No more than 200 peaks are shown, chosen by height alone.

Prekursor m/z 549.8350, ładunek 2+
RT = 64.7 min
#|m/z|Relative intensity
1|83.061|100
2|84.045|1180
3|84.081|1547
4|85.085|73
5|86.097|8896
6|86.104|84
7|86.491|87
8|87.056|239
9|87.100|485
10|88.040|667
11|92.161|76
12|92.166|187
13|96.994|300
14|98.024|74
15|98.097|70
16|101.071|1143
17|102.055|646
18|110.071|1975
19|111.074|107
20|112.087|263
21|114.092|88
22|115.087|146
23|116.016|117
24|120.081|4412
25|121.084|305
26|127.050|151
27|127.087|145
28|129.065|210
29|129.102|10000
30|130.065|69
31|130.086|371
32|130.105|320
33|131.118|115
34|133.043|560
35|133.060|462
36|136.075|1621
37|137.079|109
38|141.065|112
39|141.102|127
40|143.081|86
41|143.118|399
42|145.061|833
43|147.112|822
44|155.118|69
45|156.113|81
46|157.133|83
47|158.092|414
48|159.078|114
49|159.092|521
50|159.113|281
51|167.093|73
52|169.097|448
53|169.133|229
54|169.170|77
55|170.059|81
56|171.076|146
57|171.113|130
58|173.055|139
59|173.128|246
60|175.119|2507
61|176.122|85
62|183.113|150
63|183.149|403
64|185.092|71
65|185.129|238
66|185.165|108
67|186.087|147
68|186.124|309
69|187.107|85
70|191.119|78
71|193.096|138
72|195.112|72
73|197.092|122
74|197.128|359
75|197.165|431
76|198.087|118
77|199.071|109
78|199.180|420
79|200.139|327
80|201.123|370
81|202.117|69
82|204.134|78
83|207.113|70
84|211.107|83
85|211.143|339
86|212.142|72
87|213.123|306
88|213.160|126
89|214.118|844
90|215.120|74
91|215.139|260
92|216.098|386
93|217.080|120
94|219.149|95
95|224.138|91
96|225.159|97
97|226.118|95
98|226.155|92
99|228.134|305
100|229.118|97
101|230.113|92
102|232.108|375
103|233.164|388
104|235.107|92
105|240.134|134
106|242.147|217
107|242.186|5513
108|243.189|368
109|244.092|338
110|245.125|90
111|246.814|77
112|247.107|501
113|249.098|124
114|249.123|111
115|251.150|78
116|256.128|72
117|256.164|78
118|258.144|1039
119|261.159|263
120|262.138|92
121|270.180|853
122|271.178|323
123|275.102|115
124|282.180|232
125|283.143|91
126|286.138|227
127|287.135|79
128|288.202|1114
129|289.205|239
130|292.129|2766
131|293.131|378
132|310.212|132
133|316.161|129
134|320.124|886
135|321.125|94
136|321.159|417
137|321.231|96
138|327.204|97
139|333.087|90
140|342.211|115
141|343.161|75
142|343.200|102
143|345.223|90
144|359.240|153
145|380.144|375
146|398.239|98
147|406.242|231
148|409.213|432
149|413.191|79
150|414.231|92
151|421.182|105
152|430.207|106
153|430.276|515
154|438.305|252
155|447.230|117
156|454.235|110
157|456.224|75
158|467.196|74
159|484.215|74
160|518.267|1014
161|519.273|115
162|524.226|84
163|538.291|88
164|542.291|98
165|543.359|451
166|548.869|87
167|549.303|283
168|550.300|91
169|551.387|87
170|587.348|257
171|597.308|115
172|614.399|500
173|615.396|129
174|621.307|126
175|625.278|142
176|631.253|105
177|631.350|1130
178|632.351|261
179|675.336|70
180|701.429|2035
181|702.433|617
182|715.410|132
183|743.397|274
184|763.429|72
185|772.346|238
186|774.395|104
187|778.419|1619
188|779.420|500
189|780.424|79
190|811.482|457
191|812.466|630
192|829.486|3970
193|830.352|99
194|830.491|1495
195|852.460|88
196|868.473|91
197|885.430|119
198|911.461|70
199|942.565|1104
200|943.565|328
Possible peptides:
1. [+57.0215]-VLQSALAAIR [leaning, 80%]
Neutral mass: 1097.655 Da
Annotation: 84.045 imm(Q-NH3) | 86.097 imm(L/I) | 101.071 imm(Q) | 112.087 imm(R-NH3) | 115.087 internal-AA-CO | 129.102 a1 | 130.105 a1 isotope | 141.065 internal-SA-H2O | 143.081 internal-AA | 157.133 internal-AL-CO | 158.092 y1-NH3 | 159.078 internal-SA | 175.119 y1 | 176.122 y1 isotope | 185.129 internal-AL | 198.087 internal-QS-H2O | 216.098 internal-QS | 242.147 internal-LQ | 242.186 a2 | 243.189 a2 isotope | 256.164 internal-ALA | 270.180 b2 | 271.178 y2-NH3 | 287.135 internal-QSA | 288.202 y2 | 289.205 y2 isotope | 327.204 internal-ALAA | 342.211 y3-NH3 | 343.200 internal-SALA | 359.240 y3 | 398.239 b3 | 406.242 y8-H2O(2+) | 430.276 y4 | 543.359 y5 | 614.399 y6 | 701.429 y7 | 702.433 y7 isotope | 811.482 y8-H2O | 812.466 y8-NH3 | 829.486 y8 | 830.491 y8 isotope | 942.565 y9 | 943.565 y9 isotope

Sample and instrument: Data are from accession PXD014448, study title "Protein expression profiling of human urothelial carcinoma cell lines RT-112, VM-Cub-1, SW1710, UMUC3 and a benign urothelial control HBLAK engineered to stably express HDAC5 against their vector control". Sample from Homo sapiens. Experimental condition: strain: RT-112; material: cultured cells; genotype: HDAC5 overexpression (lentiviral); health: urothelial carcinoma; medium: DMEM GlutaMAX with 10% fetal calf serum. Enzymatic digestion was performed using trypsin. Spectra were acquired by HCD fragmentation; the instrument was Q Exactive.